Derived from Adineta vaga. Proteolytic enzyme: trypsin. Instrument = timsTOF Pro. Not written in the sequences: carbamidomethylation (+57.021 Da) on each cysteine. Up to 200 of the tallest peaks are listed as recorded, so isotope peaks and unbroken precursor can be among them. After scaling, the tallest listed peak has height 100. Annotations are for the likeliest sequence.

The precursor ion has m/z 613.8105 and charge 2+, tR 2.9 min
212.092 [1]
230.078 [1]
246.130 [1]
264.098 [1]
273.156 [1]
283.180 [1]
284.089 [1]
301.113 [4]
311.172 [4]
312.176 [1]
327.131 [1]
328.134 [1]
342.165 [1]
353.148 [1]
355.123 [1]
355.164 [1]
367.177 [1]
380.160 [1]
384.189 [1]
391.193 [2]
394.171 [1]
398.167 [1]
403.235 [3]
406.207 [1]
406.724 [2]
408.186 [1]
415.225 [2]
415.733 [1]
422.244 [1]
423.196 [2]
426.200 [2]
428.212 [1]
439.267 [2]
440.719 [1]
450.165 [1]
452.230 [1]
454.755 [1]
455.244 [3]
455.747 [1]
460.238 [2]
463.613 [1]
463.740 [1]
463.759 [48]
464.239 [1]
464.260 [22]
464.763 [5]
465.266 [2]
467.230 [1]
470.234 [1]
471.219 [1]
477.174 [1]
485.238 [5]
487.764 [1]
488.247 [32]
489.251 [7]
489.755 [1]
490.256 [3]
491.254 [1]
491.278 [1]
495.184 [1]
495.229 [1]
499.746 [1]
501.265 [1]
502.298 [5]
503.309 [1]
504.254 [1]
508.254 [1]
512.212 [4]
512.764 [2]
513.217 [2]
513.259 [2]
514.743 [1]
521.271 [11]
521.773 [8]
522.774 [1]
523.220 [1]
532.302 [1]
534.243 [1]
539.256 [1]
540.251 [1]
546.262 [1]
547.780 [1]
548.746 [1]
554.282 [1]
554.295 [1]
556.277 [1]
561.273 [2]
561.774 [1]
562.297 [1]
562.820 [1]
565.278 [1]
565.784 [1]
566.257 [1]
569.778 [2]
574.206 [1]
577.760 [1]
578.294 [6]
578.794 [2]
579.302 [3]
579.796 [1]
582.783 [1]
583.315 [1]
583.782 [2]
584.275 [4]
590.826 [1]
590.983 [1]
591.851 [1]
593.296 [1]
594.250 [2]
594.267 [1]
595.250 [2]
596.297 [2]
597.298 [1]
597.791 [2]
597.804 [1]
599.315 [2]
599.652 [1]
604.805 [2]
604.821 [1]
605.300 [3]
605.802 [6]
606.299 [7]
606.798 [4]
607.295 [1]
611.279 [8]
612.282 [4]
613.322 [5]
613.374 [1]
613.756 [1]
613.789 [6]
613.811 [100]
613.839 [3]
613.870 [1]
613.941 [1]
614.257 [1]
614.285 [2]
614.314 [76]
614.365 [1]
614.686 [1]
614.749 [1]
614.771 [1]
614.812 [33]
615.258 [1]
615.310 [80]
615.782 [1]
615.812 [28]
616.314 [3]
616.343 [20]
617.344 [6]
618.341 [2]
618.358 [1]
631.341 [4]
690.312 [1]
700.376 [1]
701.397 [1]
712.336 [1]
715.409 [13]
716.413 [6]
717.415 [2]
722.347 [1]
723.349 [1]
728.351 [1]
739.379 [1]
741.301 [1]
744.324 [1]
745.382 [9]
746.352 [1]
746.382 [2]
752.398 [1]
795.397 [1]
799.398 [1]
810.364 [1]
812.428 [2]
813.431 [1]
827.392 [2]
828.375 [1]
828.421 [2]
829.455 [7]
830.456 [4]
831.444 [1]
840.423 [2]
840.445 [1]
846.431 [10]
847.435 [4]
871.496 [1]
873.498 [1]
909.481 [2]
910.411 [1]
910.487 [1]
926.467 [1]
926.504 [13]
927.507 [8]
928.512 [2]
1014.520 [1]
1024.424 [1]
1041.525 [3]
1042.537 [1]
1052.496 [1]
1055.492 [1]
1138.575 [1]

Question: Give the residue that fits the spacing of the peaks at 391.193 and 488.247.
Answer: The difference is 97.054, which corresponds to proline (P), residue mass 97.053.

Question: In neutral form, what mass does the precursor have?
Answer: With 1.00728 as the proton mass, (m/z − 1.00728) × 2 = 1225.606 Da.

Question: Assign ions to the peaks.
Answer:
391.193 → y3 +SER
488.247 → y4 +P
616.343 → y5 +K
715.409 → y6 +V
829.455 → y7 +N
415.225 → y7(2+)
926.504 → y8 +P
463.759 → y8(2+)
1041.525 → y9 +D
521.271 → y9(2+)
578.294 → y10(2+) +N
301.113 → b3 +AND
398.167 → b4 +P
512.212 → b5 +N
611.279 → b6 +V
739.379 → b7 +K
1052.496 → b10 +PSE
470.234 → y4-18
471.219 → y4-17
599.315 → y5-17
812.428 → y7-17
406.724 → y7-17(2+)
909.481 → y8-17
454.755 → y8-18(2+)
455.244 → y8-17(2+)
512.764 → y9-17(2+)
569.778 → y10-17(2+)
284.089 → b3-17
380.160 → b4-18
495.184 → b5-17
594.250 → b6-17
722.347 → b7-17
604.805 → p-18(2+)
605.300 → p-17(2+)
613.811 → p(2+)
230.078 → internal ND
311.172 → internal PNV
327.131 → internal NDP
426.200 → internal DPNV
439.267 → internal PNVK
312.176 → internal PNV iso1
455.747 → y8-17(2+) iso1
464.260 → y8(2+) iso1
464.763 → y8(2+) iso2
465.266 → y8(2+) iso3
489.251 → y4 iso1
490.256 → y4 iso2
513.217 → b5 iso1
521.773 → y9(2+) iso1
578.794 → y10(2+) iso1
612.282 → b6 iso1
617.344 → y5 iso1
716.413 → y6 iso1
717.415 → y6 iso2
723.349 → b7-17 iso1
813.431 → y7-17 iso1
830.456 → y7 iso1
910.487 → y8-17 iso1
927.507 → y8 iso1
928.512 → y8 iso2
1042.537 → y9 iso1

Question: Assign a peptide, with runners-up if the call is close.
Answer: ANDPNVKPSER
Reliability: 99%

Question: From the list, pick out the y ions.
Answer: y3, y4, y5, y6, y7, y8, y9 and y10.